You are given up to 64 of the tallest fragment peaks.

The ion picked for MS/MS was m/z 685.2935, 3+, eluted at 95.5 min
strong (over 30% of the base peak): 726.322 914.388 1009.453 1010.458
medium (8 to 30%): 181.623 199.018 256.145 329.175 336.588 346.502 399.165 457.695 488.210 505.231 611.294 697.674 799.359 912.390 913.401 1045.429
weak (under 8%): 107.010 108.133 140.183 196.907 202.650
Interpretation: SRDEPVDDMPWDYWSR - high, 90%
PTMs: none; Precursor error: -2.4 ppm; Share of listed intensity explained: 69%; Bonds covered: 6 of 15
Fragment matches: 914.388 is b8, 1010.458 is y7 iso1, 1009.453 is y7, 726.322 is y5, 505.231 is y7^2, 1045.429 is b9, 611.294 is y4, 488.210 is b4, 799.359 is b7, 399.165 is internal PWD, 457.695 is b8^2

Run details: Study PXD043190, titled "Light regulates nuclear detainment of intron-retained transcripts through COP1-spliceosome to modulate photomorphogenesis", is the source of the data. In terms of species, the sample is from Arabidopsis thaliana. Conditions of this sample: genotype: DCS3 overexpression (HA tag); treatment: immunoprecipitation bait DCS3 (HA tag). Proteolysis was carried out with trypsin. Instrument = Orbitrap Fusion; fragmentation = HCD.